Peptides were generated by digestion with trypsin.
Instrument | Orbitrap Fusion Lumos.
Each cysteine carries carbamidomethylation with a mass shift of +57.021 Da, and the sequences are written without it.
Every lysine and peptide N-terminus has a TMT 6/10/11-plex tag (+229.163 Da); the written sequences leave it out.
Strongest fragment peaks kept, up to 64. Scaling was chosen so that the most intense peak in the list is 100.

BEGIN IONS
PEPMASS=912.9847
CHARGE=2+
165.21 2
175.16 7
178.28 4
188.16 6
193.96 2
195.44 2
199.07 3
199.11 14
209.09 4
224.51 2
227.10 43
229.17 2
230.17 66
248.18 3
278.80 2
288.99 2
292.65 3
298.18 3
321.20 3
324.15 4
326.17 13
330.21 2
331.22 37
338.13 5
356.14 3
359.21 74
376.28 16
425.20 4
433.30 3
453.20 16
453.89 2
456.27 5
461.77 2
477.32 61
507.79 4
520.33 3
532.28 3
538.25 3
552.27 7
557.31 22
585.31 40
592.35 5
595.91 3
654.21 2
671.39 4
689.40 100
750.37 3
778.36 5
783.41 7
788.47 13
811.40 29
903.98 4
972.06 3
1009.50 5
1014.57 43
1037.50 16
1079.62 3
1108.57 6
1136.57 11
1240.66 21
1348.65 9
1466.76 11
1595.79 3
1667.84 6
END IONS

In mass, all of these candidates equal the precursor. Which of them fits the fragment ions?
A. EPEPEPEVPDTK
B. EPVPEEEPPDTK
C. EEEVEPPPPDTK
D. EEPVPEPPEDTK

A = EPEPEPEVPDTK.

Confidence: 99%
Annotation: internal PE-CO (199.11) | internal PE-H2O (209.09) | internal PE (227.10) | cleaved tag (230.17) | internal PEP (324.15) | internal PEV (326.17) | a1 (331.22) | internal EPE-H2O (338.13) | internal EPE (356.14) | b1 (359.21) | y1 (376.28) | internal PEPE (453.20) | b2 (456.27) | y2 (477.32) | y7(2+) (507.79) | internal PEVPD (538.25) | internal PEPEV (552.27) | a3 (557.31) | b3 (585.31) | y3 (592.35) | y4-H2O (671.39) | y4 (689.40) | a5 (783.41) | y5 (788.47) | b5 (811.40) | precursor-H2O(2+) (903.98) | a7 (1009.50) | y7 (1014.57) | b7 (1037.50) | a8 (1108.57) | b8 (1136.57) | y9 (1240.66) | b10 (1348.65) | y11 (1466.76)